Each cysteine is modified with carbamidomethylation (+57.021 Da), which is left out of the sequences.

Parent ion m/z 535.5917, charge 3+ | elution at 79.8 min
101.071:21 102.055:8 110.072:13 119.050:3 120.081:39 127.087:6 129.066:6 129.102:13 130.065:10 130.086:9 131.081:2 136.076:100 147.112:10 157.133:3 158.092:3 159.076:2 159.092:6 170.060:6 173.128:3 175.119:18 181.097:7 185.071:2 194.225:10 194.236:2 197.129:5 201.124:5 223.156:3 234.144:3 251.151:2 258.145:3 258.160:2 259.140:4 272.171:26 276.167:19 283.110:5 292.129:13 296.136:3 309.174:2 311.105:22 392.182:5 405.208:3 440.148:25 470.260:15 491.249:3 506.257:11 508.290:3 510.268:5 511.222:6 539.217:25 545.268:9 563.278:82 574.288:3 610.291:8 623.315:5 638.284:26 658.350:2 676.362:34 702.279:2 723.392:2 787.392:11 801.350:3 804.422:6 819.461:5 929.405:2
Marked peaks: 175.119: y1 | 276.167: y2 | 405.208: y3 | 506.257: y4 | 563.278: y5 | 676.362: y6 | 804.422: y7 | 311.105: b2 | 440.148: b3 | 539.217: b4 | 638.284: b5 | 801.350: b6 | 929.405: b7 | 158.092: y1-NH3 | 259.140: y2-NH3 | 545.268: y5-H2O | 658.350: y6-H2O | 787.392: y7-NH3 | 574.288: b5-CH4SO | 283.110: a2 | 511.222: a4 | 610.291: a5 | 131.081: int(GT-CO) | 159.076: int(GT) | 292.129: int(YQ) | 392.182: int(YEV) | 491.249: int(YEVV) | 101.071: imm Q | 102.055: imm E | 136.076: imm Y
Leading candidate: M[Oxidation]YEVVYQIGTETR (prob. 0.99)
Chemical formula: C70H109N17O24S
Calculated monoisotopic mass: 1603.7552 Da
Backbone bonds with an ion: 11 of 12
Species: Homo sapiens
Order taken from the database: M1-Y2

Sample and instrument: This one is from Homo sapiens. Sample conditions: extract: depleted plasma, basic reversed-phase peptide fraction; fraction: 2. Protein cleavage by trypsin. Precursors were fragmented using HCD.